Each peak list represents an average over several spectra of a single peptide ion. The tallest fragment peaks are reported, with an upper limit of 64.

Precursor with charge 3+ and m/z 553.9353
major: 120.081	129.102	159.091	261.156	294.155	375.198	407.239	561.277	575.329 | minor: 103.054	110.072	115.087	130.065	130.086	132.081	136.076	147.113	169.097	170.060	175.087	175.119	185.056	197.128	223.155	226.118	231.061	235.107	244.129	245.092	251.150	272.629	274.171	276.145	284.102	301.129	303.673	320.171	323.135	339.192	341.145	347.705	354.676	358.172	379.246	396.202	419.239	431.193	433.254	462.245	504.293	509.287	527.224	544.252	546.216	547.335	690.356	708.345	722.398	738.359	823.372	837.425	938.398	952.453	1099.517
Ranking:
  GVHLPAFDDFWNNK | high, 99%
PTMs: none; Elemental formula: C78H106N20O21; Share of listed intensity explained: 82%; Source protein: Trimethylamine-N-oxide reductase 1 (torA, P33225); Species: Escherichia coli; Residues whose order the peaks leave open: G1-H3
Identified fragments:
| m/z | ion |
|---|---|
| 110.072 | imm(H) |
| 120.081 | imm(F) |
| 129.102 | a2 |
| 130.086 | y1-17 |
| 147.113 | y1 |
| 159.091 | imm(W) |
| 169.097 | int. PA |
| 223.155 | int. HL-28 |
| 231.061 | int. DD |
| 244.129 | y2-17 |
| 251.150 | int. HL |
| 261.156 | y2 |
| 272.629 | y4-17^2 |
| 276.145 | b3-18 |
| 294.155 | b3 |
| 301.129 | int. WN |
| 354.676 | y5^2 |
| 358.172 | y3-17 |
| 375.198 | y3 |
| 379.246 | a4 |
| 407.239 | b4 |
| 419.239 | int. HLPA |
| 431.193 | int. PAFD |
| 504.293 | b5 |
| 544.252 | y4-17 |
| 546.216 | int. PAFDD |
| 547.335 | a6 |
| 561.277 | y4 |
| 575.329 | b6 |
| 708.345 | y5 |
| 722.398 | b7 |
| 823.372 | y6 |
| 837.425 | b8 |
| 938.398 | y7 |
| 952.453 | b9 |
| 1099.517 | b10 |

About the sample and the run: Sampled organism(s): Escherichia coli. The spectra were recorded with HCD fragmentation.